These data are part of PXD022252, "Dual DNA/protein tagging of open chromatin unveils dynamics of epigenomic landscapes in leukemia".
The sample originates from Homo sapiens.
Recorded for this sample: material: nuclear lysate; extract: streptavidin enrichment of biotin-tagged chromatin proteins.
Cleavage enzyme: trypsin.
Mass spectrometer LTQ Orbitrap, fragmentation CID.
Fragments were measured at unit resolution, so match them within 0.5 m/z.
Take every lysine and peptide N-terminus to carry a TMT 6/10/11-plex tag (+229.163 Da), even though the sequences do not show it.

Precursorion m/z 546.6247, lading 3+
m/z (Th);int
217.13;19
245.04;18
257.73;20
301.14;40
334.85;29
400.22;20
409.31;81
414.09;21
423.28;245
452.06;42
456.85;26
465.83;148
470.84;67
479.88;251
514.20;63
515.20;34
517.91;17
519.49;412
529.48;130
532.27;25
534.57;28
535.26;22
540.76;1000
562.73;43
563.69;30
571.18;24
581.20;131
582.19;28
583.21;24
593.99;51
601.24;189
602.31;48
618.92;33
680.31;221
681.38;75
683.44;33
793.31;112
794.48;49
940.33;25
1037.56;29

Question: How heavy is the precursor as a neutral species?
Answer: The m/z less the proton mass (1.00728), all multiplied by 3, is 1636.852 Da.

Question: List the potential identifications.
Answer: FHSPFIVENYR
Confidence: confident, 99%

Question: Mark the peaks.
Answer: {"301.14": "b3^2+", "423.28": "b5^2+", "452.06": "y3", "479.88": "b6^2+", "514.20": "b2", "519.49": "y8^2+", "529.48": "b7^2+", "540.76": "prec-H2O^3+", "562.73": "y9^2+", "581.20": "y4", "582.19": "y4 isotope", "593.99": "b8^2+", "601.24": "b3", "602.31": "b3 isotope", "680.31": "y5 or b4-H2O", "793.31": "y6", "794.48": "y6 isotope", "940.33": "y7", "1037.56": "y8"}